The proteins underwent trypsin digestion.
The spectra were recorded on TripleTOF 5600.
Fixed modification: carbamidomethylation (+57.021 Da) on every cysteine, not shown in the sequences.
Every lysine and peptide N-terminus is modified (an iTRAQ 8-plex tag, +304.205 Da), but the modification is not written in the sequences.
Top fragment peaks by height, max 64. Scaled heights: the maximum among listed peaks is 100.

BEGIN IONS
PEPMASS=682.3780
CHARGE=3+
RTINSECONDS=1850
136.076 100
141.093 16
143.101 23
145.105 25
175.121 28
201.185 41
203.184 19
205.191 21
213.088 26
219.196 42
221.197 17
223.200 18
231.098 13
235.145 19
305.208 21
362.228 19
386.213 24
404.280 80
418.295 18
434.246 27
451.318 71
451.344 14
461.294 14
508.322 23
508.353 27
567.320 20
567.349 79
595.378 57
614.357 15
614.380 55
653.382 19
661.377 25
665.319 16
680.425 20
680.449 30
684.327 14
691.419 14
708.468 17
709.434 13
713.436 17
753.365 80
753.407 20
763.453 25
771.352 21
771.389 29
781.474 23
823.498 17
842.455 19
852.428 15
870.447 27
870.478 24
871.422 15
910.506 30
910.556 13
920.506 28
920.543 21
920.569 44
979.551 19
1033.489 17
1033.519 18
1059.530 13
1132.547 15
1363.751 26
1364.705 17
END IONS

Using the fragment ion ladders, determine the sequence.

The neutral mass calculated from the precursor m/z 682.3780 and charge 3+ is 2044.112 Da.

y series from the C-terminal end, starting value H2O + H+ (19.018):
y1 451.318: +432.300 = K(+304.21)
y3 595.378: +144.060 = a gap, perhaps G + S
y4 708.468: +113.090 = L/I
y5 823.498: +115.030 = D
y6 920.543: +97.045 = P
What remains between the final y ion and the whole peptide (MH+)? 1124.58 = a gap of unknown composition

The b ladder begins at 1.007 (a proton) and is read from the N-terminus:
b1 404.280: +403.273 = V with the terminal +304.21
b2 567.349: +163.069 = Y
b3 680.425: +113.076 = L/I
b4 781.474: +101.049 = T
b5 910.506: +129.032 = E

Between the cleavages of b 910.506 and y 920.543, by the precursor mass: 215.08 = a gap, perhaps N + T, or Q + S

The steps fix VYLTE<215.08>PDL<144.060>K, where a mass stands for residues that they leave open. I and L are not distinguished.

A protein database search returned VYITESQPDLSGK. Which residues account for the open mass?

Gap 215.08 -> SQ (215.091)
Gap 144.060 -> SG (144.053)
The whole peptide comes to 2044.130 Da, against 2044.112 measured.

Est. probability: 99%
Labelled peaks:
136.076: imm Y
404.280: b1
451.318: y1
567.349: b2
595.378: y3
680.425: b3
691.419: y4-17
708.468: y4
763.453: b4-18
781.474: b4
823.498: y5
910.506: b5
920.543: y6
979.551: b6-18